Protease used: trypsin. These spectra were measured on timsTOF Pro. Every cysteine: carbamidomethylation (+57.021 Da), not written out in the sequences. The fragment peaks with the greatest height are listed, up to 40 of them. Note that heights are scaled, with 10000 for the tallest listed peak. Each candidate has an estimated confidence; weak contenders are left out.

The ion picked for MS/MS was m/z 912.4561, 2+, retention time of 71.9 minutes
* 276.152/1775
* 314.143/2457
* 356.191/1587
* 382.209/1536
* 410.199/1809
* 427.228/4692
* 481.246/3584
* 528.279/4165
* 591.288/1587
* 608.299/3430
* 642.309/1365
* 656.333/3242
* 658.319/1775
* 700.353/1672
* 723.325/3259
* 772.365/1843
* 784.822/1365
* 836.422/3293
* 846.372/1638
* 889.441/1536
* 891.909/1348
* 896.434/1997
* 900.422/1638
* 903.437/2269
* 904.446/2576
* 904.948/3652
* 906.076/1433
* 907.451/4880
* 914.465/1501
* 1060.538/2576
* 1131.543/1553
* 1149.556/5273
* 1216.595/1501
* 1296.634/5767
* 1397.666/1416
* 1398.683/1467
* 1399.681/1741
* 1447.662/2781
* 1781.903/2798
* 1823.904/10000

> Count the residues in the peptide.
It has 17 residues.

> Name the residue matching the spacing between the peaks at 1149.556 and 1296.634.
The match is phenylalanine (F): gap 147.078, residue mass 147.068.

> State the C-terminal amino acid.
K (lysine).

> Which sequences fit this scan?
AGNLATFNQALDQFGEK
How sure: 99%

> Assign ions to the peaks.
276.152 -> y2+, 608.299 -> y5+, 723.325 -> y6+, 836.422 -> y7+, 907.451 -> y8+, 1149.556 -> y10+, 1296.634 -> y11+, 1397.666 -> y12+, 356.191 -> b4+, 427.228 -> b5+, 528.279 -> b6+, 1216.595 -> b12+, 591.288 -> y5-NH3+, 889.441 -> y8-H2O+, 1131.543 -> y10-H2O+, 410.199 -> b5-NH3+, 658.319 -> b7-NH3+, 772.365 -> b8-NH3+, 900.422 -> b9-NH3+, 903.437 -> precursor-H2O++, 314.143 -> int NQA

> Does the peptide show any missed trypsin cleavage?
The peptide contains none.

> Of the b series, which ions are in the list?
b4, b5, b6 and b12.

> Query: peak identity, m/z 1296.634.
That peak, m/z 1296.634, is y11+: the last 11 residues (FNQALDQFGEK), charge 1+.